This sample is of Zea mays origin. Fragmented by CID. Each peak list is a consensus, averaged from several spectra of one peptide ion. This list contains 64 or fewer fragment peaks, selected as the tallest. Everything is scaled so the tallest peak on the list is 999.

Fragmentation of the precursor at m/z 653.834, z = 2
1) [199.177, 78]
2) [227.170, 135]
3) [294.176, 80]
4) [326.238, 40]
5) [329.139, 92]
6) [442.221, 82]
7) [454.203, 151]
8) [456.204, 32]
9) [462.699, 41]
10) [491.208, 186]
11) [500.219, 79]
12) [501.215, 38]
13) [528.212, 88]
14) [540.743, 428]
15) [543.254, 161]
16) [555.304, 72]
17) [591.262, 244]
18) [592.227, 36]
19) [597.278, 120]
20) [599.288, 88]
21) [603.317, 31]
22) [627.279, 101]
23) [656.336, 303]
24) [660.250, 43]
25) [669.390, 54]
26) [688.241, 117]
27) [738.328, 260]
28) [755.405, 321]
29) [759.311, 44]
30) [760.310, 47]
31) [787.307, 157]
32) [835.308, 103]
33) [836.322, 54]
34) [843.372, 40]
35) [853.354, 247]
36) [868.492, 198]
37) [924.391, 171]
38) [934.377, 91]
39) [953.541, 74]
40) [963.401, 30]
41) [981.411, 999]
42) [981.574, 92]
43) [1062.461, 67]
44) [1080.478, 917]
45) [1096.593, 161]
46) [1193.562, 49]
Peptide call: LIVGADFHC[+57.0215]FK [99%]
Modified residues: carbamidomethylation on C9 | Bonds covered: 9 of 10 | From protein: Eukaryotic translation initiation factor 4E-1 (eIF4E1, O81481) | Residues: 94-104
Ions assigned:
1) [199.177, 78] a2
2) [227.170, 135] b2
3) [294.176, 80] y2
4) [326.238, 40] b3
5) [329.139, 92] none
6) [442.221, 82] none
7) [454.203, 151] y3
8) [456.204, 32] none
9) [462.699, 41] y7(2+)
10) [491.208, 186] y8(2+)
11) [500.219, 79] none
12) [501.215, 38] none
13) [528.212, 88] none
14) [540.743, 428] y9(2+)
15) [543.254, 161] none
16) [555.304, 72] none
17) [591.262, 244] y4
18) [592.227, 36] int FHC[+57.0215]F
19) [597.278, 120] y10(2+)
20) [599.288, 88] none
21) [603.317, 31] none
22) [627.279, 101] none
23) [656.336, 303] none
24) [660.250, 43] none
25) [669.390, 54] none
26) [688.241, 117] none
27) [738.328, 260] y5
28) [755.405, 321] none
29) [759.311, 44] none
30) [760.310, 47] none
31) [787.307, 157] none
32) [835.308, 103] none
33) [836.322, 54] y6-NH3
34) [843.372, 40] none
35) [853.354, 247] y6
36) [868.492, 198] none
37) [924.391, 171] y7
38) [934.377, 91] none
39) [953.541, 74] none
40) [963.401, 30] y8-H2O
41) [981.411, 999] y8
42) [981.574, 92] none
43) [1062.461, 67] y9-H2O
44) [1080.478, 917] y9
45) [1096.593, 161] none
46) [1193.562, 49] y10